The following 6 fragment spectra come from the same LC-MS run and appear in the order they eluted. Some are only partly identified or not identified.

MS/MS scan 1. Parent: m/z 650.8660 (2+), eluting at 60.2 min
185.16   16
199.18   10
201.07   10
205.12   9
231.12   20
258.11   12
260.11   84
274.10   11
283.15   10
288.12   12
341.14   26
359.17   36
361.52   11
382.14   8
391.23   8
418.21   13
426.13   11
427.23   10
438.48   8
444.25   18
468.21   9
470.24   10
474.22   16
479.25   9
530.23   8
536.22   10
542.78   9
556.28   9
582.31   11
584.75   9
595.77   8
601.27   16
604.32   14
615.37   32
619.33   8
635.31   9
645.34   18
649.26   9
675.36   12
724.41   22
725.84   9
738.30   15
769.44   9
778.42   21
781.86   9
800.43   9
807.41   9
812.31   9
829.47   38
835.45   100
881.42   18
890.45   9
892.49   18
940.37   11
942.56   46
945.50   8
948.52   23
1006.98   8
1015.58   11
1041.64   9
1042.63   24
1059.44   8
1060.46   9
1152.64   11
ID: MQVLNADAIVVK
Match confidence: 55%
Other possibilities: none in contention
Assigned peaks:
185.16   16 unassigned
199.18   10 unassigned
201.07   10 unassigned
205.12   9 unassigned
231.12   20 unassigned
258.11   12 internal ADA
260.11   84 b2
274.10   11 unassigned
283.15   10 unassigned
288.12   12 unassigned
341.14   26 unassigned
359.17   36 b3
361.52   11 unassigned
382.14   8 unassigned
391.23   8 unassigned
418.21   13 unassigned
426.13   11 unassigned
427.23   10 unassigned
438.48   8 unassigned
444.25   18 unassigned
468.21   9 unassigned
470.24   10 unassigned
474.22   16 unassigned
479.25   9 unassigned
530.23   8 unassigned
536.22   10 unassigned
542.78   9 unassigned
556.28   9 unassigned
582.31   11 unassigned
584.75   9 unassigned
595.77   8 unassigned
601.27   16 unassigned
604.32   14 unassigned
615.37   32 unassigned
619.33   8 unassigned
635.31   9 unassigned
645.34   18 unassigned
649.26   9 unassigned
675.36   12 unassigned
724.41   22 unassigned
725.84   9 unassigned
738.30   15 unassigned
769.44   9 unassigned
778.42   21 unassigned
781.86   9 unassigned
800.43   9 unassigned
807.41   9 unassigned
812.31   9 unassigned
829.47   38 y8
835.45   100 unassigned
881.42   18 unassigned
890.45   9 unassigned
892.49   18 unassigned
940.37   11 unassigned
942.56   46 y9
945.50   8 unassigned
948.52   23 unassigned
1006.98   8 unassigned
1015.58   11 unassigned
1041.64   9 y10
1042.63   24 unassigned
1059.44   8 unassigned
1060.46   9 unassigned
1152.64   11 y11-NH3

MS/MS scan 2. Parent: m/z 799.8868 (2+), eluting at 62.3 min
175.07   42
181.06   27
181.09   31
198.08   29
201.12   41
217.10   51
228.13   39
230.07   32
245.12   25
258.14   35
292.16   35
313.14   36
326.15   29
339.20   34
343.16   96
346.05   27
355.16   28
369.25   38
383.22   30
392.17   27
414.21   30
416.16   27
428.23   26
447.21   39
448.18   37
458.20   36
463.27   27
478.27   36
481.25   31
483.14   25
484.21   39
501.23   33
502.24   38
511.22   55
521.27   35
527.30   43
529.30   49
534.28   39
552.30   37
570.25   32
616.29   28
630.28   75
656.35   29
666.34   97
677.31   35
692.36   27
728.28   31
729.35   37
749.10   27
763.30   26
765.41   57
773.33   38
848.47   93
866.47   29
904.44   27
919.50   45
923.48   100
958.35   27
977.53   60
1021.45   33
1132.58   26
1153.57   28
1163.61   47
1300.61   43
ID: ADINDFGTVNEIYK
Match confidence: 80%
Other possibilities: none in contention
Assigned peaks:
175.07   42 unassigned
181.06   27 unassigned
181.09   31 unassigned
198.08   29 unassigned
201.12   41 unassigned
217.10   51 unassigned
228.13   39 unassigned
230.07   32 unassigned
245.12   25 unassigned
258.14   35 unassigned
292.16   35 unassigned
313.14   36 unassigned
326.15   29 unassigned
339.20   34 unassigned
343.16   96 internal DIN
346.05   27 unassigned
355.16   28 unassigned
369.25   38 unassigned
383.22   30 unassigned
392.17   27 unassigned
414.21   30 unassigned
416.16   27 unassigned
428.23   26 unassigned
447.21   39 unassigned
448.18   37 unassigned
458.20   36 unassigned
463.27   27 unassigned
478.27   36 unassigned
481.25   31 unassigned
483.14   25 unassigned
484.21   39 unassigned
501.23   33 unassigned
502.24   38 unassigned
511.22   55 b5-H2O
521.27   35 unassigned
527.30   43 unassigned
529.30   49 unassigned
534.28   39 y4-H2O
552.30   37 y4
570.25   32 unassigned
616.29   28 unassigned
630.28   75 unassigned
656.35   29 unassigned
666.34   97 y5
677.31   35 unassigned
692.36   27 unassigned
728.28   31 unassigned
729.35   37 unassigned
749.10   27 unassigned
763.30   26 unassigned
765.41   57 y6
773.33   38 unassigned
848.47   93 y7-H2O
866.47   29 y7
904.44   27 unassigned
919.50   45 unassigned
923.48   100 y8
958.35   27 unassigned
977.53   60 unassigned
1021.45   33 unassigned
1132.58   26 unassigned
1153.57   28 unassigned
1163.61   47 unassigned
1300.61   43 unassigned

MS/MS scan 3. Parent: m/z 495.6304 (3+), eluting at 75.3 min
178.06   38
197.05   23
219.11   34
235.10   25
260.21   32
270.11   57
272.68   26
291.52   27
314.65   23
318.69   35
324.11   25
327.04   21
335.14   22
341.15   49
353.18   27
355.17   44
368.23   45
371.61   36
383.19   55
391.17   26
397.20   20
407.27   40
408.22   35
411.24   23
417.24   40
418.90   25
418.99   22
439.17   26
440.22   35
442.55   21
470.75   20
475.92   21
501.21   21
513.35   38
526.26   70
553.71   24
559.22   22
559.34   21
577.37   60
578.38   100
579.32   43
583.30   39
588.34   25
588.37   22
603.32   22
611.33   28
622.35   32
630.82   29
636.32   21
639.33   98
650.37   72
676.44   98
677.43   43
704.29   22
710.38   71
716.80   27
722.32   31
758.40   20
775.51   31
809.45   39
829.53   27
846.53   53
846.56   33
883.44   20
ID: KQPDGIAVVGIFLK
Match confidence: 90%
Other possibilities: none in contention
Explained intensity: 26%
Protein: Carbonic anhydrase 3 (Ca3, P14141)
Stretches of unproven order: K1-G5, I6-A7, G10-I11, F12-K14
Assigned peaks:
178.06   38 unassigned
197.05   23 unassigned
219.11   34 unassigned
235.10   25 unassigned
260.21   32 unassigned
270.11   57 internal PDG
272.68   26 unassigned
291.52   27 unassigned
314.65   23 unassigned
318.69   35 unassigned
324.11   25 unassigned
327.04   21 unassigned
335.14   22 unassigned
341.15   49 internal QPD
353.18   27 unassigned
355.17   44 unassigned
368.23   45 unassigned
371.61   36 unassigned
383.19   55 internal PDGI
391.17   26 unassigned
397.20   20 unassigned
407.27   40 y3
408.22   35 unassigned
411.24   23 unassigned
417.24   40 unassigned
418.90   25 unassigned
418.99   22 unassigned
439.17   26 unassigned
440.22   35 unassigned
442.55   21 unassigned
470.75   20 unassigned
475.92   21 unassigned
501.21   21 unassigned
513.35   38 unassigned
526.26   70 b5
553.71   24 unassigned
559.22   22 unassigned
559.34   21 unassigned
577.37   60 y5
578.38   100 unassigned
579.32   43 unassigned
583.30   39 unassigned
588.34   25 unassigned
588.37   22 unassigned
603.32   22 unassigned
611.33   28 unassigned
622.35   32 unassigned
630.82   29 unassigned
636.32   21 unassigned
639.33   98 unassigned
650.37   72 unassigned
676.44   98 y6
677.43   43 unassigned
704.29   22 unassigned
710.38   71 b7
716.80   27 unassigned
722.32   31 unassigned
758.40   20 unassigned
775.51   31 y7
809.45   39 b8
829.53   27 y8-NH3
846.53   53 unassigned
846.56   33 unassigned
883.44   20 unassigned

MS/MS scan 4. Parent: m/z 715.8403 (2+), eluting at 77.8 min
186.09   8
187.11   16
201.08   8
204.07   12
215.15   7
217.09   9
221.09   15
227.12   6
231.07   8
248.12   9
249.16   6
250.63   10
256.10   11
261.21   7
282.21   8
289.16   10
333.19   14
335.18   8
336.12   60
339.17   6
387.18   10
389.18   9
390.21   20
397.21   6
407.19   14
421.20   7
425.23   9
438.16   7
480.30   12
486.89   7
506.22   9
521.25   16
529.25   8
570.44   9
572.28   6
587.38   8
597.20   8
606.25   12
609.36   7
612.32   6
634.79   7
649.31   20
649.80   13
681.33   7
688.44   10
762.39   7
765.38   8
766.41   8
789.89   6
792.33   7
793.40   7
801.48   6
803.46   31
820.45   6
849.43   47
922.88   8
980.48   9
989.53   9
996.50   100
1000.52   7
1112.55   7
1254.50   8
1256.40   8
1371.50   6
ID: YGDVFSLQMGWK
Match confidence: 99%
Other possibilities: none in contention
Explained intensity: 38%
Stretches of unproven order: Y1-G2, W11-K12
Assigned peaks:
186.09   8 unassigned
187.11   16 unassigned
201.08   8 unassigned
204.07   12 unassigned
215.15   7 unassigned
217.09   9 unassigned
221.09   15 b2
227.12   6 unassigned
231.07   8 unassigned
248.12   9 unassigned
249.16   6 unassigned
250.63   10 unassigned
256.10   11 unassigned
261.21   7 unassigned
282.21   8 unassigned
289.16   10 unassigned
333.19   14 y2
335.18   8 unassigned
336.12   60 b3
339.17   6 unassigned
387.18   10 unassigned
389.18   9 unassigned
390.21   20 y3
397.21   6 unassigned
407.19   14 unassigned
421.20   7 unassigned
425.23   9 unassigned
438.16   7 unassigned
480.30   12 unassigned
486.89   7 unassigned
506.22   9 unassigned
521.25   16 y4
529.25   8 unassigned
570.44   9 unassigned
572.28   6 unassigned
587.38   8 unassigned
597.20   8 unassigned
606.25   12 unassigned
609.36   7 unassigned
612.32   6 unassigned
634.79   7 unassigned
649.31   20 y5
649.80   13 unassigned
681.33   7 unassigned
688.44   10 unassigned
762.39   7 y6
765.38   8 unassigned
766.41   8 unassigned
789.89   6 unassigned
792.33   7 unassigned
793.40   7 unassigned
801.48   6 unassigned
803.46   31 unassigned
820.45   6 unassigned
849.43   47 y7
922.88   8 unassigned
980.48   9 unassigned
989.53   9 unassigned
996.50   100 y8
1000.52   7 unassigned
1112.55   7 unassigned
1254.50   8 unassigned
1256.40   8 unassigned
1371.50   6 unassigned

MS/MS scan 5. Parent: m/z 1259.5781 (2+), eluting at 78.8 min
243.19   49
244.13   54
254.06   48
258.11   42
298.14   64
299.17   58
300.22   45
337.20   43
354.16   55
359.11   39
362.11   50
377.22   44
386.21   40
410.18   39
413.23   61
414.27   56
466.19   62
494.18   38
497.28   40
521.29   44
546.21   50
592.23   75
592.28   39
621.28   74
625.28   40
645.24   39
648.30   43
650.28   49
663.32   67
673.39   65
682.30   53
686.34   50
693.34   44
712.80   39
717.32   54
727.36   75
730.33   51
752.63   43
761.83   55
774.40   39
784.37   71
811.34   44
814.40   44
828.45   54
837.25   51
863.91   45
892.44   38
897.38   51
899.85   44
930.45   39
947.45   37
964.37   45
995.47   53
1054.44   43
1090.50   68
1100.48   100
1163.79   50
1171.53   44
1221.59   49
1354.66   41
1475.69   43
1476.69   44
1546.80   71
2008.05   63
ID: GYSFGHPSSVAGEVVFNTGLGGYSE
Match confidence: 50%
Other possibilities: none in contention
Assigned peaks:
243.19   49 unassigned
244.13   54 unassigned
254.06   48 unassigned
258.11   42 unassigned
298.14   64 unassigned
299.17   58 unassigned
300.22   45 unassigned
337.20   43 unassigned
354.16   55 unassigned
359.11   39 unassigned
362.11   50 unassigned
377.22   44 unassigned
386.21   40 unassigned
410.18   39 unassigned
413.23   61 unassigned
414.27   56 unassigned
466.19   62 unassigned
494.18   38 y5-H2O
497.28   40 unassigned
521.29   44 unassigned
546.21   50 unassigned
592.23   75 unassigned
592.28   39 unassigned
621.28   74 unassigned
625.28   40 y6
645.24   39 unassigned
648.30   43 unassigned
650.28   49 unassigned
663.32   67 unassigned
673.39   65 unassigned
682.30   53 y7
686.34   50 unassigned
693.34   44 unassigned
712.80   39 unassigned
717.32   54 unassigned
727.36   75 unassigned
730.33   51 unassigned
752.63   43 unassigned
761.83   55 unassigned
774.40   39 unassigned
784.37   71 unassigned
811.34   44 unassigned
814.40   44 unassigned
828.45   54 unassigned
837.25   51 unassigned
863.91   45 unassigned
892.44   38 unassigned
897.38   51 y9
899.85   44 unassigned
930.45   39 unassigned
947.45   37 b19(2+)
964.37   45 unassigned
995.47   53 b20-NH3(2+)
1054.44   43 unassigned
1090.50   68 b11
1100.48   100 unassigned
1163.79   50 unassigned
1171.53   44 unassigned
1221.59   49 unassigned
1354.66   41 unassigned
1475.69   43 unassigned
1476.69   44 unassigned
1546.80   71 unassigned
2008.05   63 unassigned

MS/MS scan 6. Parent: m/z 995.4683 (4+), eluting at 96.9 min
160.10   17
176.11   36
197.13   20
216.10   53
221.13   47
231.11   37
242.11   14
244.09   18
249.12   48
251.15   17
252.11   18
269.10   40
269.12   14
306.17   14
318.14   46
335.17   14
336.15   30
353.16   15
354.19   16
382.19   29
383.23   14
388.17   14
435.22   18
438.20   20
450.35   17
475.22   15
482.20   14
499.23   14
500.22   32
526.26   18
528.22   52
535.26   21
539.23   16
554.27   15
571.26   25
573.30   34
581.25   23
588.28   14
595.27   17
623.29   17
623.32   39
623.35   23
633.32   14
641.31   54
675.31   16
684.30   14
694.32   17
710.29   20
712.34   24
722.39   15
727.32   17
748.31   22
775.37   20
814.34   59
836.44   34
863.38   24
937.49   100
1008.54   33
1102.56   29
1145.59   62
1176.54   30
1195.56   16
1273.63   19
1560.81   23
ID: FTSQASATMHLPATIGDYTDFYSSLQHATNVGIMFR
Match confidence: 90%
Other possibilities: none in contention
Explained intensity: 40%
Protein: Fumarylacetoacetase (Fah, P25093)
Stretches of unproven order: F1-T2, Q4-A5, S6-L11, P12-Y22, S23-L25, G32-R36
Assigned peaks:
160.10   17 unassigned
176.11   36 unassigned
197.13   20 unassigned
216.10   53 unassigned
221.13   47 a2
231.11   37 b2-H2O
242.11   14 unassigned
244.09   18 unassigned
249.12   48 b2
251.15   17 unassigned
252.11   18 unassigned
269.10   40 unassigned
269.12   14 unassigned
306.17   14 unassigned
318.14   46 b3-H2O
335.17   14 unassigned
336.15   30 b3
353.16   15 unassigned
354.19   16 unassigned
382.19   29 internal MHL
383.23   14 internal LPAT
388.17   14 unassigned
435.22   18 y3-H2O
438.20   20 unassigned
450.35   17 unassigned
475.22   15 unassigned
482.20   14 unassigned
499.23   14 unassigned
500.22   32 unassigned
526.26   18 unassigned
528.22   52 unassigned
535.26   21 b5
539.23   16 unassigned
554.27   15 unassigned
571.26   25 unassigned
573.30   34 y10(2+)
581.25   23 unassigned
588.28   14 b11(2+)
595.27   17 unassigned
623.29   17 unassigned
623.32   39 y5
623.35   23 unassigned
633.32   14 unassigned
641.31   54 unassigned
675.31   16 b7-H2O
684.30   14 unassigned
694.32   17 unassigned
710.29   20 unassigned
712.34   24 unassigned
722.39   15 y6
727.32   17 unassigned
748.31   22 unassigned
775.37   20 unassigned
814.34   59 unassigned
836.44   34 y7
863.38   24 unassigned
937.49   100 y8
1008.54   33 y9
1102.56   29 unassigned
1145.59   62 y10
1176.54   30 unassigned
1195.56   16 unassigned
1273.63   19 y11
1560.81   23 y14

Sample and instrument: This sample is of Rattus norvegicus origin. The study asks how donor age affects liver graft quality during normothermic ex vivo machine perfusion. Livers from 3- and 12-month-old rats were either perfused for 6 hours at 37 °C or kept in static cold storage as reference (6 per group). Liver tissue and bile after perfusion were analysed by label-free proteomics. Recorded for this sample: strain: Sprague-Dawley; material: liver tissue. Cleavage enzyme: trypsin. Measurements were performed with impact II as the instrument.